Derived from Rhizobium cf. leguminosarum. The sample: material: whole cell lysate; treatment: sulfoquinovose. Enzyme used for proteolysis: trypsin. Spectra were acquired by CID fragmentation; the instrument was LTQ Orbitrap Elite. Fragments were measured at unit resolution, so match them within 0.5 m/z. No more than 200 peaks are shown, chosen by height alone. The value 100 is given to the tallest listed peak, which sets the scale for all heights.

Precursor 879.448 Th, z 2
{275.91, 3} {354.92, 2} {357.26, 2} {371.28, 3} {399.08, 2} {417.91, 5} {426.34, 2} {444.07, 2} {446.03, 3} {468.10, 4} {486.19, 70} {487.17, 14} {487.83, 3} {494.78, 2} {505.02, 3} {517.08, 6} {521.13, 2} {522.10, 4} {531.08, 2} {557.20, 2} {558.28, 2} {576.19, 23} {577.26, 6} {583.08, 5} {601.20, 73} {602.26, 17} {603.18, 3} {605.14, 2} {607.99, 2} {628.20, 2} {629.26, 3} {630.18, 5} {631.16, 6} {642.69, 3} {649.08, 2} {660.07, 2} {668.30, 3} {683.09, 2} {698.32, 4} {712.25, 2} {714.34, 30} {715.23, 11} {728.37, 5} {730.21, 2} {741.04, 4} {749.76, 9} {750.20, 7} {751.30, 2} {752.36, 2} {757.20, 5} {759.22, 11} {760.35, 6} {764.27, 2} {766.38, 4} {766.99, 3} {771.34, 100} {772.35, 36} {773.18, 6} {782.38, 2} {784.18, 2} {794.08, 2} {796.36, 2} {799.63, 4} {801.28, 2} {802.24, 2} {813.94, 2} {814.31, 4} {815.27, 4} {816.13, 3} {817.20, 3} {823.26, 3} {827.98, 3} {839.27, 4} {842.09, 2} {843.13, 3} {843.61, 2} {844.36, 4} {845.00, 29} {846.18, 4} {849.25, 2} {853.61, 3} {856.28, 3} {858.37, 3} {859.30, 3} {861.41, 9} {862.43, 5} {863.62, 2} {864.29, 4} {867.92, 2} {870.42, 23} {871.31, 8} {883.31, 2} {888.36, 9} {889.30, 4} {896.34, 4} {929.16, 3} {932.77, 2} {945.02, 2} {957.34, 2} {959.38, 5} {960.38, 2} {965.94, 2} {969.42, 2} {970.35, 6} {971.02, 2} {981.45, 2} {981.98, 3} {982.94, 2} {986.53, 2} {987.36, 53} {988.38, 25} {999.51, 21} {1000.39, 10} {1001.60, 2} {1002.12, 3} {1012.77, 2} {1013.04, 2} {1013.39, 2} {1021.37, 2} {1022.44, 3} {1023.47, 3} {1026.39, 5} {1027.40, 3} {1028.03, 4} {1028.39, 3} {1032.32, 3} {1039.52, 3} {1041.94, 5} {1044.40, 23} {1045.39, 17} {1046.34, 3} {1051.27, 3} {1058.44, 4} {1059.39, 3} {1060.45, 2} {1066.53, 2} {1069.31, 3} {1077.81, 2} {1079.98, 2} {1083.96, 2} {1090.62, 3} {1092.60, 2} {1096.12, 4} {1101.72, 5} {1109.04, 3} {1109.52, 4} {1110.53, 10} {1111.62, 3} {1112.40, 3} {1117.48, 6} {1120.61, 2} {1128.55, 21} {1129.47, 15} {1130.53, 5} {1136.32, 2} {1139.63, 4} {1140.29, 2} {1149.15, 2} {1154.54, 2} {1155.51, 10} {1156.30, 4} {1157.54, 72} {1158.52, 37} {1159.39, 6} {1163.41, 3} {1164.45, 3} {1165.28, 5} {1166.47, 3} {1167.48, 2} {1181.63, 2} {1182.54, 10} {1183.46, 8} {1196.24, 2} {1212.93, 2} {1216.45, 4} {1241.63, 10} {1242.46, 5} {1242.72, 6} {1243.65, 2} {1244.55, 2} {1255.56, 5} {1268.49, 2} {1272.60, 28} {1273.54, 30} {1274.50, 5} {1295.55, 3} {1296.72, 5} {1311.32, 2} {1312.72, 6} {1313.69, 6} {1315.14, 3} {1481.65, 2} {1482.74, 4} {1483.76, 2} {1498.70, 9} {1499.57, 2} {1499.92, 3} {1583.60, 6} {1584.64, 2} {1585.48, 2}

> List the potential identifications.
1. VC[Carbamidomethyl]WALEEVGLDPLTR - 99%

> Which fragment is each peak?
486.19: y4+ | 601.20: y5+ | 714.34: y6+ | 771.34: y7+ | 870.42: y8+ | 999.51: y9+ | 1128.55: y10+ | 1241.63: y11+ | 1312.72: y12+ | 1498.70: y13+ | 749.76: y13++ | 446.03: b3+ | 517.08: b4+ | 630.18: b5+ | 759.22: b6+ | 888.36: b7+ | 987.36: b8+ | 1044.40: b9+ | 1157.54: b10+ | 1272.60: b11+ | 1482.74: b13+ | 981.45: y9-H2O+ | 1110.53: y10-H2O+ | 1481.65: y13-NH3+ | 969.42: b8-H2O+ | 1026.39: b9-H2O+ | 487.17: y4+ M+1 | 715.23: y6+ M+1 | 760.35: b6+ M+1 | 772.35: y7+ M+1 | 871.31: y8+ M+1 | 889.30: b7+ M+1 | 988.38: b8+ M+1 | 1000.39: y9+ M+1 | 1027.40: b9-H2O+ M+1 | 1045.39: b9+ M+1 | 1111.62: y10-H2O+ M+1 | 1129.47: y10+ M+1 | 1158.52: b10+ M+1 | 1242.46: y11+ M+1 | 1313.69: y12+ M+1 | 1483.76: b13+ M+1 | 1499.57: y13+ M+1

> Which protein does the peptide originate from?
Microcin ABC transporter ATP-binding protein (A4U53_21175, A0A179BS98, Rhizobium leguminosarum), residues 408 to 422 (shared; other genes: 19).

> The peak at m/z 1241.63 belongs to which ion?
The ion at m/z 1241.63 is y11+, corresponding to the last 11 residues (LEEVGLDPLTR), charge 1+.

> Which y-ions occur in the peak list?
y4, y5, y6, y7, y8, y9, y10, y11, y12 and y13.

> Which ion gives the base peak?
The annotation at m/z 771.34 is y7+, which stands for the last 7 residues (GLDPLTR), charge 1+.